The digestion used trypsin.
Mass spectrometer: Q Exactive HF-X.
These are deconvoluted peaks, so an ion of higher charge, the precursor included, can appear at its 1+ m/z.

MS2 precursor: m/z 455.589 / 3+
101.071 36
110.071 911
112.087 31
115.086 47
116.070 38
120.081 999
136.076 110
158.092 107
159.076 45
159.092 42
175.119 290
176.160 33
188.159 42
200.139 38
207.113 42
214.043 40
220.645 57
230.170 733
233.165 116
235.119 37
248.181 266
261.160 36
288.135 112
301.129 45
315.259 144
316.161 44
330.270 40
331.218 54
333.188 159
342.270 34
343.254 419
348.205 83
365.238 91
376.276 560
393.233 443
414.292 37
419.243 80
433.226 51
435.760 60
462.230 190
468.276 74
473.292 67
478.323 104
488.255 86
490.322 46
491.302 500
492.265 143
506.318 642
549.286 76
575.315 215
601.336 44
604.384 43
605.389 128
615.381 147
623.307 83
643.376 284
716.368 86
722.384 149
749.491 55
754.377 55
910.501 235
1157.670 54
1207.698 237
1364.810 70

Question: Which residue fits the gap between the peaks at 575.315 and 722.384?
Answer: Here the gap is 147.069, a match for phenylalanine (F) with its residue mass of 147.068.

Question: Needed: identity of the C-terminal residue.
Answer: Arginine (R)

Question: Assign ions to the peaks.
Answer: 175.119 y1, 333.188 y3, 462.230 y4, 575.315 y5, 722.384 y6, 393.233 b1, 506.318 b2, 643.376 b3, 158.092 y1-NH3, 316.161 y3-NH3, 365.238 a1, 478.323 a2, 615.381 a3, 159.076 int GT, 233.165 int FL-CO, 261.160 int FL, 110.071 imm. H, 112.087 imm. R-NH3, 120.081 imm. F, 136.076 imm. Y, 230.170 tag ion

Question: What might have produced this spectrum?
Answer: [TMT6plex]-YLHFLEGTR (99%)

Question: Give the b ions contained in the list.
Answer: b1, b2 and b3.

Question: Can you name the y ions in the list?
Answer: y1, y3, y4, y5 and y6.